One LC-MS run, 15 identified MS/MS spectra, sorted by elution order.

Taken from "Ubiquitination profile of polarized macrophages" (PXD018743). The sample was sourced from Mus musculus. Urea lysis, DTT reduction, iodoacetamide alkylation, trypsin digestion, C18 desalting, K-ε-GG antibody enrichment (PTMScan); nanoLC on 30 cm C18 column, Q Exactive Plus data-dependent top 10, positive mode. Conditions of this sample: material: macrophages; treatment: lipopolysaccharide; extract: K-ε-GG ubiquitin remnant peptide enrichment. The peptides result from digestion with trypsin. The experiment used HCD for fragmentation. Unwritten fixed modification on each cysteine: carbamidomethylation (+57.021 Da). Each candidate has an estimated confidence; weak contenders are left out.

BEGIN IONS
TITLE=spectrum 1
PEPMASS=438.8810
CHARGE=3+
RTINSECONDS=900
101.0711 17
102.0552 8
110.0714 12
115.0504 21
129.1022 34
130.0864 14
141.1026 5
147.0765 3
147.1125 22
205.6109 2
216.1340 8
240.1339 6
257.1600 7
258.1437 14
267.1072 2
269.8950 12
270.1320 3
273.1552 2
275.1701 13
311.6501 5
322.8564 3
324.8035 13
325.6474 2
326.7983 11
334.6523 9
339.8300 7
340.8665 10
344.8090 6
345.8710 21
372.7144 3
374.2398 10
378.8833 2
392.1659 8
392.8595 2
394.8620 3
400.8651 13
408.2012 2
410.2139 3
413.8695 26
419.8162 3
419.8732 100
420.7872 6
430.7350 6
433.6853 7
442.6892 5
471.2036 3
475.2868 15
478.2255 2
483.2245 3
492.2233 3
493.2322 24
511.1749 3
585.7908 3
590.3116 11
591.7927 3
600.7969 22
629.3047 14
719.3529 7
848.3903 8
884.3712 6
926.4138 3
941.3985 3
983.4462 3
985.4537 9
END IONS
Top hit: SK(gg)HEEDTVQK
P(correct): 99%
PTMs: a diglycine remnant of ubiquitin on K2; Elemental formula: C53H87N17O22; Monoisotopic mass: 1313.6212 Da; Matched intensity: 37%; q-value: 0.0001; Neutral mass: 1313.621 Da; Order not shown by the fragments: S1-K2
Peak labels: imm. Q 101.0711, imm. E 102.0552, imm. H 110.0714, y1-H2O 129.1022, y1-NH3 130.0864, y1 147.1125, y2-H2O 257.1600, y2-NH3 258.1437, y2 275.1701, y3 374.2398, b7^2+ 471.2036, y4 475.2868, y8^2+ 493.2322, internal-HEED 511.1749, y5 590.3116, y6 719.3529, y7 848.3903, b7 941.3985, y8 985.4537

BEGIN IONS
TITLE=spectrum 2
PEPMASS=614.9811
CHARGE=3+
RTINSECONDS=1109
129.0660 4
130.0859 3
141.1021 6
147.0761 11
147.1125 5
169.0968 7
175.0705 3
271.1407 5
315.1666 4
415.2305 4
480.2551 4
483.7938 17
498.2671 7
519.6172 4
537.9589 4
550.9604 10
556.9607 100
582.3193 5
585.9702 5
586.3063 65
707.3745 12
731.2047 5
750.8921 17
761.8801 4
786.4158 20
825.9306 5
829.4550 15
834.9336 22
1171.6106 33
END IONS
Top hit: SSPASK(gg)PGSTPSRPSSAK
P(correct): 90%
PTMs: a diglycine remnant of ubiquitin on K6; Elemental formula: C75H127N25O29; Monoisotopic mass: 1841.9232 Da; Matched intensity: 84%; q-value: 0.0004; Neutral mass: 1841.921 Da; Order not shown by the fragments: P7-T10, P11-A17
Peak labels: y1-NH3 130.0859, internal-PA-CO 141.1021, a2 147.0761, y1 147.1125, internal-PA 169.0968, b2 175.0705, y8^2+ 415.2305, internal-PASK(gg) 498.2671, y16^3+ 556.9607, y17^3+ 585.9702, y12^2+ 586.3063, y13^2+ 707.3745, y14^2+ 750.8921, y15^2+ 786.4158, y16-H2O^2+ 825.9306, y8 829.4550, y16^2+ 834.9336, y12 1171.6106

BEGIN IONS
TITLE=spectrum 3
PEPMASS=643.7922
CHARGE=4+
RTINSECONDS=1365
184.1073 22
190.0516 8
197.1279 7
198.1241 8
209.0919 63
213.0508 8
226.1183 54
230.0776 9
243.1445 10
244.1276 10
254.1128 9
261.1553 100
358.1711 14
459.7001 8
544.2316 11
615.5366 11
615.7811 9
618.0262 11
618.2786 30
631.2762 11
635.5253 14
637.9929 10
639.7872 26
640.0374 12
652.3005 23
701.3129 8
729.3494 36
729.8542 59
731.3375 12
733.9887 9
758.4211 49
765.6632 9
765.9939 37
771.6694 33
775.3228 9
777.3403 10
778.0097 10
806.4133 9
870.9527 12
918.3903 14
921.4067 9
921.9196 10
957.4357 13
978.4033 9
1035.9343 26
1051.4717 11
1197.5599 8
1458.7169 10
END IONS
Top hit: NKDNSTACSHPVTK(gg)HEFEDNK
P(correct): 90%
PTMs: a diglycine remnant of ubiquitin on K14; Elemental formula: C105H162N34O40S; Monoisotopic mass: 2571.1408 Da; Matched intensity: 41%; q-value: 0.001; Neutral mass: 2571.140 Da; Order not shown by the fragments: N1-K2, N4-A7, C8-S9, P11-K14, H15-E16, F17-D19, N20-K21
Peak labels: b2-NH3 226.1183, b2 243.1445, y2-NH3 244.1276, y2 261.1553, b3 358.1711, y7^2+ 459.7001, y5 652.3005, y11^2+ 729.3494, y11^2+ iso1 729.8542, b7 731.3375, y19^3+ 777.3403, internal-PVTK(gg)HE 806.4133, y7 918.3903, y14^2+ 921.4067, b9 978.4033

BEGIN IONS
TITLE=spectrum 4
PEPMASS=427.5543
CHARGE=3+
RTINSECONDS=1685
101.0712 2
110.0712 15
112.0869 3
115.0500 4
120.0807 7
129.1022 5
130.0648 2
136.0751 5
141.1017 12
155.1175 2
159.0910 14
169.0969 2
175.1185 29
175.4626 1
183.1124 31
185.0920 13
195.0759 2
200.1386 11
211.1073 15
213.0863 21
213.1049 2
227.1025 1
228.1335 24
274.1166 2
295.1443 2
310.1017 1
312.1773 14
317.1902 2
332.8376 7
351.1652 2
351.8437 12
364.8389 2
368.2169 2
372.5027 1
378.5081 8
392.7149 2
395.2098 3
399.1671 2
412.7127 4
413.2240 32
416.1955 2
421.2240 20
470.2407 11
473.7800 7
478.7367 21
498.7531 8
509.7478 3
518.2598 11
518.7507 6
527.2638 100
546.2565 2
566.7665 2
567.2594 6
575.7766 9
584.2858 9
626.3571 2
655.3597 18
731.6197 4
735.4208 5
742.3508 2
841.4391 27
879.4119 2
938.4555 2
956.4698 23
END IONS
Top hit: INPDWK(gg)THR
P(correct): 99%
PTMs: a diglycine remnant of ubiquitin on K6; Elemental formula: C56H85N19O16; Monoisotopic mass: 1279.6422 Da; Matched intensity: 74%; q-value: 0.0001; Neutral mass: 1279.641 Da; Order not shown by the fragments: none
Peak labels: imm. H 110.0712, imm. R-NH3 112.0869, imm. W 159.0910, y1 175.1185, internal-PD-CO 185.0920, a2 200.1386, b2-NH3 211.1073, internal-PD 213.0863, b2 228.1335, y2 312.1773, y7^3+ 351.8437, y3-H2O 395.2098, internal-PDW 399.1671, y5-NH3^2+ 412.7127, y3 413.2240, y5^2+ 421.2240, y6^2+ 478.7367, y7-H2O^2+ 518.2598, y7-NH3^2+ 518.7507, y7^2+ 527.2638, y8-NH3^2+ 575.7766, y8^2+ 584.2858, y4 655.3597, internal-PDWK(gg)T 742.3508, y5 841.4391, internal-PDWK(gg)TH 879.4119, y6-H2O 938.4555, y6 956.4698

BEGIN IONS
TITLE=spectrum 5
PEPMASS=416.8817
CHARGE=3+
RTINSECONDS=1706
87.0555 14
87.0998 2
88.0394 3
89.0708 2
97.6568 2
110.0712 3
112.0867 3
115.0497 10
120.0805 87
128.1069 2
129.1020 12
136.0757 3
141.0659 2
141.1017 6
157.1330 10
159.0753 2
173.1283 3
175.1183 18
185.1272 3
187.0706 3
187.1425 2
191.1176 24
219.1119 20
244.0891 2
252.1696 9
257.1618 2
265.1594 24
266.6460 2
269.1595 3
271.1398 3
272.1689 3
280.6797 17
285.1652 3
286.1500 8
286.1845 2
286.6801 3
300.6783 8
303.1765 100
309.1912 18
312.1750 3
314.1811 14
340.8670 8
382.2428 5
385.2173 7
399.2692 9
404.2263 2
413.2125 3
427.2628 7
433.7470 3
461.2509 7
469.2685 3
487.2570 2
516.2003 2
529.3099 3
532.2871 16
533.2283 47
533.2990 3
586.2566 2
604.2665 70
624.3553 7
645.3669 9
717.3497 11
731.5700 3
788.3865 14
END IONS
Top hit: FAK(gg)AIADDQR
P(correct): 99%
PTMs: a diglycine remnant of ubiquitin on K3; Elemental formula: C53H85N17O18; Monoisotopic mass: 1247.6258 Da; Matched intensity: 70%; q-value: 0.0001; Neutral mass: 1247.623 Da; Order not shown by the fragments: F1-A2
Peak labels: imm. D 88.0394, imm. R-NH3 112.0867, imm. F 120.0805, internal-AI-CO 157.1330, internal-AD-CO 159.0753, y1 175.1183, internal-AI 185.1272, internal-AD 187.0706, a2 191.1176, b2 219.1119, b4^2+ 266.6460, y2-H2O 285.1652, y2-NH3 286.1500, y2 303.1765, b5-H2O^2+ 314.1811, internal-AK(gg)A 385.2173, internal-K(gg)AI 427.2628, b3 461.2509, y4-NH3 516.2003, b4 532.2871, y4 533.2283, y5-H2O 586.2566, y5 604.2665, b5 645.3669, y6 717.3497, y7 788.3865

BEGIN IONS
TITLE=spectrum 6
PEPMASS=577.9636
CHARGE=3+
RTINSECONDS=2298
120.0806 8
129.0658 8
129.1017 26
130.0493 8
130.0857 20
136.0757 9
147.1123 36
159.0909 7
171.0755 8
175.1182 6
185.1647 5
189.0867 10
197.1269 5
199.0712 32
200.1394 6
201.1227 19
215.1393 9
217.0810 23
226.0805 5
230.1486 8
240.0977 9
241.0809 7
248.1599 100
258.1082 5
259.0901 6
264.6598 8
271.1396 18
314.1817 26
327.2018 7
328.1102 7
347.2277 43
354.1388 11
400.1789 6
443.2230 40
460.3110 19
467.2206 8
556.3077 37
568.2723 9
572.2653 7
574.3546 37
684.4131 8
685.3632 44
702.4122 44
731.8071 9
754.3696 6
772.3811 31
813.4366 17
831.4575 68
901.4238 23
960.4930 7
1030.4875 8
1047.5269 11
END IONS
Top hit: AK(gg)EIESEEQNLVTK
P(correct): 99%
PTMs: a diglycine remnant of ubiquitin on K2; Elemental formula: C72H122N20O29; Monoisotopic mass: 1730.8687 Da; Matched intensity: 76%; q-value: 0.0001; Neutral mass: 1730.869 Da; Order not shown by the fragments: A1-K2
Peak labels: y1-H2O 129.1017, y1-NH3 130.0857, y1 147.1123, internal-ES-CO 189.0867, internal-ES-H2O 199.0712, internal-VT 201.1227, internal-ES 217.0810, y2-H2O 230.1486, internal-EQ-H2O 240.0977, internal-EE-H2O 241.0809, y2 248.1599, internal-EQ 258.1082, internal-EE 259.0901, b2 314.1817, internal-NLV 327.2018, y3 347.2277, b3 443.2230, y4 460.3110, b4 556.3077, y5 574.3546, y6 702.4122, b6-H2O 754.3696, b6 772.3811, y7-H2O 813.4366, y7 831.4575, b7 901.4238, y8 960.4930, y9 1047.5269

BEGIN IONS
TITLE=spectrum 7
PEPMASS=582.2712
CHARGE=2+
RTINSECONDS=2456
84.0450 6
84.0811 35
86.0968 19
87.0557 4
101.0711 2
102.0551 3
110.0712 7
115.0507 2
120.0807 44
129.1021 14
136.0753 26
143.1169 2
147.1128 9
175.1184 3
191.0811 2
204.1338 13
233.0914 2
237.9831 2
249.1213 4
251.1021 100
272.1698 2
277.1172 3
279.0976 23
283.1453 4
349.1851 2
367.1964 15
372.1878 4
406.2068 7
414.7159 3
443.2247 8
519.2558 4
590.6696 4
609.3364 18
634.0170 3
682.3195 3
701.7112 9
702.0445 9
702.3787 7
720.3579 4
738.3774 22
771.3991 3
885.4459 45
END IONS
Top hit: DYFEK(gg)YGK
P(correct): 99%
PTMs: a diglycine remnant of ubiquitin on K5; Elemental formula: C54H74N12O17; Monoisotopic mass: 1162.5295 Da; Matched intensity: 81%; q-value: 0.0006; Neutral mass: 1162.528 Da; Order not shown by the fragments: D1-Y2
Peak labels: imm. E-H2O 84.0450, imm. K-NH3 84.0811, imm. E 102.0551, imm. F 120.0807, y1-H2O 129.1021, imm. Y 136.0753, y1 147.1128, y2 204.1338, internal-FE-CO 249.1213, a2 251.1021, internal-FE 277.1172, b2 279.0976, y3-H2O 349.1851, y3 367.1964, internal-EK(gg) 372.1878, internal-K(gg)Y 406.2068, y6^2+ 443.2247, internal-FEK(gg) 519.2558, y4 609.3364, internal-YFEK(gg) 682.3195, y5 738.3774, y6 885.4459

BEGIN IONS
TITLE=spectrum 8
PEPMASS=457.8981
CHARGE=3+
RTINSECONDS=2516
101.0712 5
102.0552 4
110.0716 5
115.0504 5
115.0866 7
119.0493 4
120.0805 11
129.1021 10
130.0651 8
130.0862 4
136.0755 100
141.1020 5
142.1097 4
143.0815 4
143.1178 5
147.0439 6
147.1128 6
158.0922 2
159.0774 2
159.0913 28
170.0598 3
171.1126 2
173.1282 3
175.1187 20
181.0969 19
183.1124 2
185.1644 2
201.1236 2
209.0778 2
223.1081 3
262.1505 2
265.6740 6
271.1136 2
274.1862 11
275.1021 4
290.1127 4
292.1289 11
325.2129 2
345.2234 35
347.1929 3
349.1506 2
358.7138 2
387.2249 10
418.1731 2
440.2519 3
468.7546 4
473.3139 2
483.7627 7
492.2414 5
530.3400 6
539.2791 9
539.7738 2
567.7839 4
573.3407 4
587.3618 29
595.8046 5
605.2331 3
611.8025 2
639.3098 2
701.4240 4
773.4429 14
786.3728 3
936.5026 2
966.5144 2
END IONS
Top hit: YQGSYWK(gg)AVR
P(correct): 99%
PTMs: a diglycine remnant of ubiquitin on K7; Elemental formula: C63H90N18O17; Monoisotopic mass: 1370.6731 Da; Matched intensity: 60%; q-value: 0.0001; Neutral mass: 1370.672 Da; Order not shown by the fragments: Y1-Q2
Peak labels: imm. Q 101.0712, imm. Y 136.0755, internal-AV-CO 143.1178, y1-NH3 158.0922, imm. W 159.0913, internal-AV 171.1126, y1 175.1187, y2 274.1862, b2-NH3 275.1021, b2 292.1289, y3 345.2234, b3 349.1506, y5^2+ 387.2249, b4-H2O 418.1731, y6^2+ 468.7546, y4 587.3618, y9-H2O^2+ 595.8046, y5 773.4429, y6 936.5026

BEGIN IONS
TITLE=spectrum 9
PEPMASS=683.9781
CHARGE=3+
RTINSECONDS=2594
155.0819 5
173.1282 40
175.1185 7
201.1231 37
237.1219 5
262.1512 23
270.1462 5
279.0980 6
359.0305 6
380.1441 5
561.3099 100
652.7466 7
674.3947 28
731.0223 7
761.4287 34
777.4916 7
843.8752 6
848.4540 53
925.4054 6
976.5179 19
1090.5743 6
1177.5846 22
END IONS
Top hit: VTYDSFCSNGASSIGK(gg)SR
P(correct): 99%
PTMs: a diglycine remnant of ubiquitin on K16; Elemental formula: C84H132N26O32S; Monoisotopic mass: 2048.9222 Da; Matched intensity: 91%; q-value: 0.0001; Neutral mass: 2048.912 Da; Order not shown by the fragments: V1-T2, D4-C7, G10-A11, G15-K16
Peak labels: a2 173.1282, y1 175.1185, b2 201.1231, y2 262.1512, internal-YD 279.0980, internal-TYD 380.1441, y4 561.3099, y5 674.3947, y6 761.4287, y15^2+ 843.8752, y7 848.4540, y16^2+ 925.4054, y9 976.5179, y10 1090.5743, y11 1177.5846

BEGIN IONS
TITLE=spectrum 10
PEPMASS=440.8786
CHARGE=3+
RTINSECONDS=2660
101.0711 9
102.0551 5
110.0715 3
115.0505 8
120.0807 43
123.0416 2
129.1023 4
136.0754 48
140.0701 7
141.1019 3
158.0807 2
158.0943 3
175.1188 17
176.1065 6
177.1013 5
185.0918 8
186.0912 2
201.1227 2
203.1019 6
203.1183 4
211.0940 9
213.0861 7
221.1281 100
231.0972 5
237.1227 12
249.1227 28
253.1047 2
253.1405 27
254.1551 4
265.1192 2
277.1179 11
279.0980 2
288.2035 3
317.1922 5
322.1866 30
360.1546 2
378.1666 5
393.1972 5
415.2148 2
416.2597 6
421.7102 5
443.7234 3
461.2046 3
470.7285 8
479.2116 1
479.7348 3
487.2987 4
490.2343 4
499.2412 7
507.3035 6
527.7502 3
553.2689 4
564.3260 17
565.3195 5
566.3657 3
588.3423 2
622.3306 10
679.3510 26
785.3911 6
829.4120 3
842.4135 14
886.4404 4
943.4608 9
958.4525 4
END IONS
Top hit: TFETYDK(gg)FR
P(correct): 99%
PTMs: a diglycine remnant of ubiquitin on K7; Elemental formula: C60H85N15O19; Monoisotopic mass: 1319.6146 Da; Matched intensity: 67%; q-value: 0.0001; Neutral mass: 1319.614 Da; Order not shown by the fragments: T1-F2
Peak labels: imm. E 102.0551, imm. F 120.0807, imm. Y 136.0754, y1-NH3 158.0943, y1 175.1188, internal-ET-CO 203.1019, internal-ET-H2O 213.0861, a2 221.1281, internal-ET 231.0972, internal-TY-CO 237.1227, b2 249.1227, internal-TY 265.1192, internal-FE 277.1179, internal-YD 279.0980, y2 322.1866, b3-H2O 360.1546, b3 378.1666, y5^2+ 421.7102, b4-H2O 461.2046, b4 479.2116, y7-H2O^2+ 527.7502, y3 564.3260, y4 679.3510, y5 842.4135, y6 943.4608

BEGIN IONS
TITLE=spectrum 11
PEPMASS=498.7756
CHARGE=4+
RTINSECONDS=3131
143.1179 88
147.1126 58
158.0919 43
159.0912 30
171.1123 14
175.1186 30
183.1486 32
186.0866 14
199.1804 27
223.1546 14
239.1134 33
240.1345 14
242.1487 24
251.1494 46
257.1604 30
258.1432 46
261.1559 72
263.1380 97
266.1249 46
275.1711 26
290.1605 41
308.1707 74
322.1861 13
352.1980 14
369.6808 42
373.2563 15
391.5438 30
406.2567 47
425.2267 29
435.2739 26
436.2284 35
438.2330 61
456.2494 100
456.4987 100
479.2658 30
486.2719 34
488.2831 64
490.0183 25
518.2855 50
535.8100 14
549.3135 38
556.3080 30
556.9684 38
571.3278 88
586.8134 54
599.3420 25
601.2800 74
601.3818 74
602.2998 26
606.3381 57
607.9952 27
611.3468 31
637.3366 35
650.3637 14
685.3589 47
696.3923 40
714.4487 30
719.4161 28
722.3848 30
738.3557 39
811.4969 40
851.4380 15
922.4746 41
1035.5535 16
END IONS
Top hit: GLHQLGLTHLAIHYYQK
P(correct): 99%
PTMs: none; Elemental formula: C93H142N26O23; Monoisotopic mass: 1991.0741 Da; Matched intensity: 63%; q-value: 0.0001; Neutral mass: 1991.073 Da; Order not shown by the fragments: G1-L2
Peak labels: a2 143.1179, y1 147.1126, b2 171.1123, internal-LH-CO 223.1546, internal-TH 239.1134, internal-QL 242.1487, internal-LH 251.1494, y2-H2O 257.1604, y2-NH3 258.1432, internal-HQ 266.1249, y2 275.1711, b3-H2O 290.1605, b3 308.1707, internal-HLA 322.1861, internal-LTH 352.1980, y5^2+ 369.6808, y9^3+ 391.5438, y10^3+ 425.2267, b4 436.2284, y3 438.2330, y15^4+ 456.2494, y15^4+ iso1 456.4987, b9^2+ 479.2658, y8^2+ 518.2855, b10^2+ 535.8100, b5 549.3135, b11^2+ 571.3278, y9^2+ 586.8134, b6 606.3381, y15^3+ 607.9952, y10^2+ 637.3366, y11-NH3^2+ 685.3589, b13^2+ 696.3923, b7 719.4161, y12^2+ 722.3848, y5 738.3557, y6 851.4380, y7 922.4746, y8 1035.5535

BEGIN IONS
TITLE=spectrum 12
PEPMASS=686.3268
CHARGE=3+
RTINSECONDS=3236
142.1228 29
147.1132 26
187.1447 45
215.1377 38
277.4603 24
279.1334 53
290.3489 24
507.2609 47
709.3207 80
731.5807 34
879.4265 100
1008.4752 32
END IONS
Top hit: ITDFGLCK(gg)EGISDGATMK
P(correct): 90%
PTMs: a diglycine remnant of ubiquitin on K8; Elemental formula: C86H141N23O31S2; Monoisotopic mass: 2055.9605 Da; Matched intensity: 69%; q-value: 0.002; Neutral mass: 2055.959 Da; Order not shown by the fragments: I1-T2, D3-K8, G10-I11, S12-D13, G14-M17
Peak labels: y1 147.1132, a2 187.1447, b2 215.1377, y5 507.2609, y7 709.3207, y9 879.4265, y10 1008.4752

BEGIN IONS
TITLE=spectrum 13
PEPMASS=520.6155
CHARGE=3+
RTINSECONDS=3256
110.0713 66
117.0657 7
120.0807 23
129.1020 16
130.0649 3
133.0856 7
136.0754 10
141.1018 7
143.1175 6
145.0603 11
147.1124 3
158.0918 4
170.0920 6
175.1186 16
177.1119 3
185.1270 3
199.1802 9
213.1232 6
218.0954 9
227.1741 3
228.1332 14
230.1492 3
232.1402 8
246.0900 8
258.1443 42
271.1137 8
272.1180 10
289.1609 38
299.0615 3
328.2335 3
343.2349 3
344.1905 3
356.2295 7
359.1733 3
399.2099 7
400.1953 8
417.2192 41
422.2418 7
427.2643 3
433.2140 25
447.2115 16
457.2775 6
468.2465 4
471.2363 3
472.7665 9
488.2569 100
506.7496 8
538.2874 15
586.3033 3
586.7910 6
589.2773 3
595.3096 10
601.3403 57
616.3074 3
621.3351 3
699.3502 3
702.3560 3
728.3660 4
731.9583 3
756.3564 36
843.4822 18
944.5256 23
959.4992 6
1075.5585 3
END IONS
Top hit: SGLLNMTK(gg)IAQGGR
P(correct): 99%
PTMs: a diglycine remnant of ubiquitin on K8; Elemental formula: C64H114N22O21S; Monoisotopic mass: 1558.8250 Da; Matched intensity: 65%; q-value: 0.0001; Neutral mass: 1558.825 Da; Order not shown by the fragments: S1-G2
Peak labels: a2 117.0657, b2 145.0603, y1-NH3 158.0918, y1 175.1186, internal-IA 185.1270, internal-LL-CO 199.1802, internal-NM-CO 218.0954, internal-LL 227.1741, internal-LN 228.1332, a3 230.1492, y2 232.1402, internal-NM 246.0900, b3 258.1443, y3 289.1609, internal-K(gg)I-CO 328.2335, internal-TK(gg) 344.1905, internal-K(gg)I 356.2295, internal-LNM 359.1733, y4-H2O 399.2099, y4-NH3 400.1953, y4 417.2192, y7^2+ 422.2418, internal-K(gg)IA 427.2643, internal-TK(gg)I 457.2775, b5-NH3 468.2465, y8^2+ 472.7665, y5 488.2569, y9^2+ 538.2874, y10-H2O^2+ 586.3033, y10-NH3^2+ 586.7910, internal-NMTK(gg) 589.2773, y10^2+ 595.3096, y6 601.3403, b6 616.3074, b7-H2O 699.3502, y7 843.4822, y8 944.5256, b8 959.4992, y9 1075.5585

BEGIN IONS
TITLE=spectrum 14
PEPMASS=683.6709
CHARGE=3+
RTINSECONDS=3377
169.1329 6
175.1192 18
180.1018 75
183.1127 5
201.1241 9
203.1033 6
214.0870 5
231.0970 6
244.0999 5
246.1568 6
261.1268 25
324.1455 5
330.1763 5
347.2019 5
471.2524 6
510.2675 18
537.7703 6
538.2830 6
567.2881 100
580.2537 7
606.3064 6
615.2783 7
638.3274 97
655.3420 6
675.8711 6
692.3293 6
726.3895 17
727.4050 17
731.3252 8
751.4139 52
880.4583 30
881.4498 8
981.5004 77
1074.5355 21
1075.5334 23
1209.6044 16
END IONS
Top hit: IM(ox)SSYK(gg)EVTELAGYTAR
P(correct): 99%
PTMs: oxidation on M2 and a diglycine remnant of ubiquitin on K6; Elemental formula: C88H141N23O31S; Monoisotopic mass: 2047.9885 Da; Matched intensity: 66%; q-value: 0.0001; Neutral mass: 2047.991 Da; Order not shown by the fragments: I1-M2, S3-K6, E7-V8
Peak labels: y1 175.1192, internal-VT-H2O 183.1127, internal-VT 201.1241, internal-TE-CO 203.1033, internal-TE 231.0970, y2 246.1568, b2 261.1268, y3-NH3 330.1763, y3 347.2019, y4 510.2675, y5 567.2881, y6 638.3274, y7 751.4139, y8 880.4583, y9 981.5004, y11 1209.6044

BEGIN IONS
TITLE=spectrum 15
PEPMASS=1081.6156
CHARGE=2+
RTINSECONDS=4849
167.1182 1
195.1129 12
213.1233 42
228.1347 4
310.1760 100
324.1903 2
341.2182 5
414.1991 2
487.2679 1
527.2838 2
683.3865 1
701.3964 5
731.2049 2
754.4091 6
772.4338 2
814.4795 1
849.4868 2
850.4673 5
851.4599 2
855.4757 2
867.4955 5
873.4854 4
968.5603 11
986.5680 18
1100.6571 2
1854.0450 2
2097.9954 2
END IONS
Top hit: QVLLGDQIPK(gg)FTIATLPPP
P(correct): 90%
PTMs: a diglycine remnant of ubiquitin on K10; Elemental formula: C101H164N24O28; Monoisotopic mass: 2161.2147 Da; Matched intensity: 79%; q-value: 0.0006; Neutral mass: 2161.217 Da; Order not shown by the fragments: Q1-V2, L4-Q7, P9-L16
Peak labels: y2-H2O 195.1129, y2 213.1233, b2 228.1347, y3 310.1760, b3-NH3 324.1903, b3 341.2182, internal-LGDQ 414.1991, internal-PK(gg)F 487.2679, internal-PK(gg)FTI 701.3964, b7 754.4091, internal-PK(gg)FTIA 772.4338, b8-H2O 849.4868, b8-NH3 850.4673, b8 867.4955